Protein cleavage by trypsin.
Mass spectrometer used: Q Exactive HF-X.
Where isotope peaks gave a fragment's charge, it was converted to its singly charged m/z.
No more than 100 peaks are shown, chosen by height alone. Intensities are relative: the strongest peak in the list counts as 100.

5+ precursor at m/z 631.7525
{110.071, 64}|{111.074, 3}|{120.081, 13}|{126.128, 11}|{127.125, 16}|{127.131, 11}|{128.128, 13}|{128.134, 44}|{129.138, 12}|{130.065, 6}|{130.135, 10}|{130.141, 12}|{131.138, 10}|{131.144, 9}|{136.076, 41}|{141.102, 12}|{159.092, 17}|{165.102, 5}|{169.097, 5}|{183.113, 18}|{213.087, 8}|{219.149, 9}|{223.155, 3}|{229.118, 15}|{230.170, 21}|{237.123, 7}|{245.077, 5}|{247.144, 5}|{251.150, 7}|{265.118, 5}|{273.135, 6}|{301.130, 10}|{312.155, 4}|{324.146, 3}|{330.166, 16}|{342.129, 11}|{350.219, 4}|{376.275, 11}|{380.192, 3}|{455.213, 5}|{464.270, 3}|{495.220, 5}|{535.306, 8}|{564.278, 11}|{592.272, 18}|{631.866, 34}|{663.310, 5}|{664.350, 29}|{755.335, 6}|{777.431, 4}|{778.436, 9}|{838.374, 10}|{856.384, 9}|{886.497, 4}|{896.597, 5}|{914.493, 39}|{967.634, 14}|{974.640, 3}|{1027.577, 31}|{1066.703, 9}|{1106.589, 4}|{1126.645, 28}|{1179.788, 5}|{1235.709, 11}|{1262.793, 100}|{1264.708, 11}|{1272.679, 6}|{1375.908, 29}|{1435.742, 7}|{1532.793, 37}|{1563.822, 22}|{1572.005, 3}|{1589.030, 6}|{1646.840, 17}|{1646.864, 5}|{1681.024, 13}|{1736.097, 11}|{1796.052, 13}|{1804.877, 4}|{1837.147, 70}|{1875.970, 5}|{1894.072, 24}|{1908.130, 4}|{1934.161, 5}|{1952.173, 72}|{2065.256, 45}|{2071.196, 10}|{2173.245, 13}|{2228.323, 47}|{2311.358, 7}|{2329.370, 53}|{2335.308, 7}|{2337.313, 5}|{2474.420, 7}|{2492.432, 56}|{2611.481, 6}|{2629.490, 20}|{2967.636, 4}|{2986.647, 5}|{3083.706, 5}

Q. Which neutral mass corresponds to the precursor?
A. Mass (neutral) 3153.726 Da, computed as (m/z − 1.00728) × 5.

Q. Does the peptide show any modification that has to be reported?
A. Yes, it carries a TMT 6/10/11-plex tag on K22 and a TMT 6/10/11-plex tag on K23.

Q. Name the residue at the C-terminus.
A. Lysine, written K.

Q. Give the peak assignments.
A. y13 (1952.173), y12 (1837.147), immonium H (110.071), y17 (2492.432), y16 (2329.370), y15 (2228.323), y14 (2065.256), reporter ion (128.134), immonium Y (136.076), y8 (1375.908), tag ion (230.170), y18 (2629.490), int PDELH (592.272), reporter ion (127.125), int LDT (330.166), int LD (229.118), y4 (967.634), reporter ion (128.128), immonium F (120.081), reporter ion (130.141), reporter ion (129.138), a2 (141.102), int PDE (342.129), reporter ion (126.128), y1 (376.275), y11 (1736.097), reporter ion (127.131), int HY (301.130), reporter ion (131.138), reporter ion (130.135), y5 (1066.703), reporter ion (131.144), int PD (213.087), int YT-CO (237.123), int LH (251.150), y17-H2O (2474.420), y16-H2O (2311.358), y10 (1589.030), y18-H2O (2611.481), int PDELHY (755.335), int HY-CO (273.135), y13-H2O (1934.161), int DELH (495.220), b8-H2O++ (455.213), int DE (245.077), b6 (663.310), b2 (169.097), y3 (896.597), y21 (2986.647), y22 (3083.706), y6 (1179.788), int YT (265.118), int LDT-H2O (312.155), int ELH (380.192), immonium H 13C (111.074), y10-NH3 (1572.005), int LH-CO (223.155)

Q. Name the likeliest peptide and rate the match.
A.
- APDELHYTYLDTFGRPVIVAYK[TMT6plex]K[TMT6plex], probability 0.99

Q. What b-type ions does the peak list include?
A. b2 and b6.

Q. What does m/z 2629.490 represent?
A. m/z 2629.490 is due to y18, that is, the last 18 residues (HYTYLDTFGRPVIVAYKK), charge 1+.